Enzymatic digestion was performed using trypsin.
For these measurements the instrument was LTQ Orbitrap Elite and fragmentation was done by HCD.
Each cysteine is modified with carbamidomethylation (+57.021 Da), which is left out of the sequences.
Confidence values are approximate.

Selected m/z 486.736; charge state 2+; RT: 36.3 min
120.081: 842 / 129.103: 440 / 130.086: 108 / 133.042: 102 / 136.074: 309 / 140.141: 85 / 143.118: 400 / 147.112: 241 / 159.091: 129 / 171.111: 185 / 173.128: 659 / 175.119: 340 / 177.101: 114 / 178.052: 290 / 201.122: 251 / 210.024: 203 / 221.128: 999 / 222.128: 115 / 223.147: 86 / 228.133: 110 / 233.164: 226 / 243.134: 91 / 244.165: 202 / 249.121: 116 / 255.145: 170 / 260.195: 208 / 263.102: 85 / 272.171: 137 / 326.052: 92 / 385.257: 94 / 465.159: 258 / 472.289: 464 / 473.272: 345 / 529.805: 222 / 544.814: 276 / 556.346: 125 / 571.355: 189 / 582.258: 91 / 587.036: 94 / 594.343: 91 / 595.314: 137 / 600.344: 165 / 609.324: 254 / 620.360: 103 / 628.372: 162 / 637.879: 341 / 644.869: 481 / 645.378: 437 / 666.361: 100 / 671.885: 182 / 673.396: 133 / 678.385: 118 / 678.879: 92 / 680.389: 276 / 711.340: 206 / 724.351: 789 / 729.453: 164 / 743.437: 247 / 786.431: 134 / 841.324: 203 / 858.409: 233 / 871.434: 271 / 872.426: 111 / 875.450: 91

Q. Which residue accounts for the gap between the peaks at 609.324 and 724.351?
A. That is a gap of 115.027, so it matches aspartate (D) (residue mass 115.027).

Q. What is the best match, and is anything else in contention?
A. TFDSFDIK
Conf.: fairly high, 95%

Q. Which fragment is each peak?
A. 120.081 (imm(F)) | 129.103 (y1-H2O) | 130.086 (y1-NH3) | 147.112 (y1) | 221.128 (a2) | 249.121 (b2) | 260.195 (y2) | 465.159 (internal DSFD) | 609.324 (y5) | 724.351 (y6) | 871.434 (y7)

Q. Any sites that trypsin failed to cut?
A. The peptide contains none.

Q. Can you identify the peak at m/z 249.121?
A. The ion b2 gives the peak at m/z 249.121; it corresponds to the first 2 residues (TF), charge 1+.

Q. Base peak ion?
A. Identity of m/z 221.128: a2 - the first 2 residues (TF), charge 1+, minus CO.